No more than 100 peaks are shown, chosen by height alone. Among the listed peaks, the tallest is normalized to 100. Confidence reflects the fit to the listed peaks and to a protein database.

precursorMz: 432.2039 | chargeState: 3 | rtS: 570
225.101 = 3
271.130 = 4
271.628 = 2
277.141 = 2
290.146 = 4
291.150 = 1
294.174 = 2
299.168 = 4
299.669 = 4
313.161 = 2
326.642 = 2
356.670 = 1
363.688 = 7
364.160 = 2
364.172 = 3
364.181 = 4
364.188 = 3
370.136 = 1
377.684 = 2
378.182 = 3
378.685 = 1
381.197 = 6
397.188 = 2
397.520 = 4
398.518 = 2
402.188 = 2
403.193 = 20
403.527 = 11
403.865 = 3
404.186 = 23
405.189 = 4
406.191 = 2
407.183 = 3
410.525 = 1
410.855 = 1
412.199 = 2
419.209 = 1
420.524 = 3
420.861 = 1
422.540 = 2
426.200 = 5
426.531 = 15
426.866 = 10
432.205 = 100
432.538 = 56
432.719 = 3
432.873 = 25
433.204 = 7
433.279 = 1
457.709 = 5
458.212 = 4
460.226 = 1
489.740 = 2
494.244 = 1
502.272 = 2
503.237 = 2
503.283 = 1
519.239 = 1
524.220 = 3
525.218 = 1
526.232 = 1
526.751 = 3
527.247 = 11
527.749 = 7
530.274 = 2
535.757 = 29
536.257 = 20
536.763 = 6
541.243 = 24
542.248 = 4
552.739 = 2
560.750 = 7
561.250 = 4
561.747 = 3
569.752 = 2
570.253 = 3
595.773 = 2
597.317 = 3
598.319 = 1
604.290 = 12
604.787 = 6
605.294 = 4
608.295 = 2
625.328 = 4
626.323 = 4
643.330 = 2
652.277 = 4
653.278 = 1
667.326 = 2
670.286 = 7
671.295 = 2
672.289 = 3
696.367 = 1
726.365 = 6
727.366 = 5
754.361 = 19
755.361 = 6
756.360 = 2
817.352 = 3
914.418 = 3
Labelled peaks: y2 at 290.146, y3 at 404.186, y4 at 541.243, y4(2+) at 271.130, y5 at 670.286, y6 at 817.352, y7 at 914.418, y7(2+) at 457.709, y8(2+) at 535.757, y9(2+) at 604.290, y9(3+) at 403.193, b2 at 225.101, b3 at 381.197, b5 at 625.328, b5(2+) at 313.161, b6 at 754.361, b6(2+) at 377.684, b8(2+) at 503.237, b9(2+) at 560.750, y4-NH3 at 524.220, y5-H2O at 652.277, y5-H2O(2+) at 326.642, y8-H2O(2+) at 526.751, y8-NH3(2+) at 527.247, y9-NH3(2+) at 595.773, b3-NH3 at 364.172, b5-NH3 at 608.295, a6 at 726.365, p-H2O(3+) at 426.200, p-NH3(3+) at 426.531, p(3+) at 432.205, RPFE internal at 530.274, y2 isotope at 291.150, y9(3+) isotope at 403.527, y9(3+) 2nd isotope at 403.865, y3 isotope at 405.189, p-NH3(3+) isotope at 426.866, p(3+) isotope at 432.538, p(3+) 2nd isotope at 432.873, p(3+) 3rd isotope at 433.204, y7(2+) isotope at 458.212, y8-NH3(2+) isotope at 527.749, y8(2+) isotope at 536.257, y8(2+) 2nd isotope at 536.763, y4 isotope at 542.248, b9(2+) isotope at 561.250, b9(2+) 2nd isotope at 561.747, y9(2+) isotope at 604.787, y9(2+) 2nd isotope at 605.294, y5-H2O isotope at 653.278, y5 isotope at 671.295, a6 isotope at 727.366, b6 isotope at 755.361, b6 2nd isotope at 756.360
Interpretation: SHRPFEHNDR
Confidence in the match: 99%
Other possibilities: none in contention
Monoisotopic mass: 1293.5963 Da | Error: -4.9 ppm | Matched intensity: 84% | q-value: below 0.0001 | Stretches of unproven order: none

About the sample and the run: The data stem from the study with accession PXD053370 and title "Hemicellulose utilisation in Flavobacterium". Material from Flavobacterium sp. F52 was analysed. Experimental condition: strain: DSM2064 (UW101); material: whole cells; medium: minimal A medium with xyloglucan. The protein sample was treated with trypsin for digestion. The measurements were made on Orbitrap Fusion.